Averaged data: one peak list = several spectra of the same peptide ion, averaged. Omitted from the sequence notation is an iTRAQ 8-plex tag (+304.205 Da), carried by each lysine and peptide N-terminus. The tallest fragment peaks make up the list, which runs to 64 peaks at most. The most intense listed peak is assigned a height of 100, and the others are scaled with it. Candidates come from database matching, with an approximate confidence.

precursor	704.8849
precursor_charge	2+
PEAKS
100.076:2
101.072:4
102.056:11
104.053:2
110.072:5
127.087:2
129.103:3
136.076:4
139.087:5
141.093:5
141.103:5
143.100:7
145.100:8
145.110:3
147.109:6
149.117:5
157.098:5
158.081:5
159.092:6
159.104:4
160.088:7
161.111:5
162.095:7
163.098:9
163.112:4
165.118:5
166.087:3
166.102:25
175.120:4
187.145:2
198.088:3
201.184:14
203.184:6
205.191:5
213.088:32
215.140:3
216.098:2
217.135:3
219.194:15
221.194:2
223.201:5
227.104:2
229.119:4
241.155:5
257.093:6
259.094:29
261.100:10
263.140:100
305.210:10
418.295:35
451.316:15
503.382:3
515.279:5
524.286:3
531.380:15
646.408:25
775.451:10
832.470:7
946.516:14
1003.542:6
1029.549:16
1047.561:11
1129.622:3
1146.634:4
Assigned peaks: y1 = 166.087, y2 = 263.140, b1 = 418.295, b2 = 531.380, b3 = 646.408, b4 = 775.451, b5 = 832.470, b6 = 946.516, b7 = 1047.561, b8 = 1146.634, b7-H2O = 1029.549, a2 = 503.382, int NT-H2O = 198.088, int NT = 216.098, int LD = 229.119, immonium E = 102.056, tag ion = 305.210
Matches:
* LLDEGNTVPF, almost certain
Molecular formula: C57[13C]7H101N14[15N]O20
Intensity explained: 46%
Protein match: Protein YhgF (yhgF, P46837)
Location: 27-36
Order taken from the database: none

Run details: Organism(s): Escherichia coli. Tandem mass spectra were obtained by HCD.